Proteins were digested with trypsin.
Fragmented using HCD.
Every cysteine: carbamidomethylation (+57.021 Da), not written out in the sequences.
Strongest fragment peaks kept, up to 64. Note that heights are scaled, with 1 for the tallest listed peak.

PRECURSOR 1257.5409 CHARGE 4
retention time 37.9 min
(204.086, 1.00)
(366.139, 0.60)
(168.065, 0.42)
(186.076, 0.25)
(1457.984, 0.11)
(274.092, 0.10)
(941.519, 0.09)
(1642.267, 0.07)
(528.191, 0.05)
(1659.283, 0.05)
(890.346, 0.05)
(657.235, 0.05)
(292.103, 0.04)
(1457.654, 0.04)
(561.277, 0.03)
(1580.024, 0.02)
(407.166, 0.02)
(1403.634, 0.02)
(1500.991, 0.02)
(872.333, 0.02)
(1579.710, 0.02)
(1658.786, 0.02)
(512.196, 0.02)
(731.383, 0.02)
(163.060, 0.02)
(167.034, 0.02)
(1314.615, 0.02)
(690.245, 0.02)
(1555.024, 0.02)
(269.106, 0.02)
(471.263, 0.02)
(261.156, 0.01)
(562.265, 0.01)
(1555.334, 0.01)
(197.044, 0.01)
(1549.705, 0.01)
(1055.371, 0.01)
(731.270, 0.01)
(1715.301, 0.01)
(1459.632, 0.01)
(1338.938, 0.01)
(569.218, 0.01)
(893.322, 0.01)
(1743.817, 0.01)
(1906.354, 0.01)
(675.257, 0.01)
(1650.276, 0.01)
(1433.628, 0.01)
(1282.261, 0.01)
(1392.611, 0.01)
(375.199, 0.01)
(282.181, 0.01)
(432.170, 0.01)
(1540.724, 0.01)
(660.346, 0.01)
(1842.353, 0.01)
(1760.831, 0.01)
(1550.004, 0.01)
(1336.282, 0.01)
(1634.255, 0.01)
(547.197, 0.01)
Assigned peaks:
ion	m/z
HexNAc-2H2O oxonium	168.065
HexNAc-H2O oxonium	186.076
HexNAc oxonium	204.086
y3	261.156
b2	269.106
internal PIA	282.181
HexHexNAc oxonium	366.139
y4	375.199
b3	432.170
y9²⁺	471.263
Hex2HexNAc oxonium	528.191
b4	547.197
y5	561.277
y6	660.346
b5	675.257
y7	731.383
b7-H2O	872.333
b7	890.346
y9	941.519
Y0²⁺	1540.724
Y1²⁺	1642.267
Y2²⁺	1743.817
Top hit: MHYDQSQPPYYNVTAMNVPIAVWNGGK with an N-glycan of about 1947 Da, composition not settled
Conf.: 90%
Competing matches: none close
Precursor neutral mass: 5026.134 Da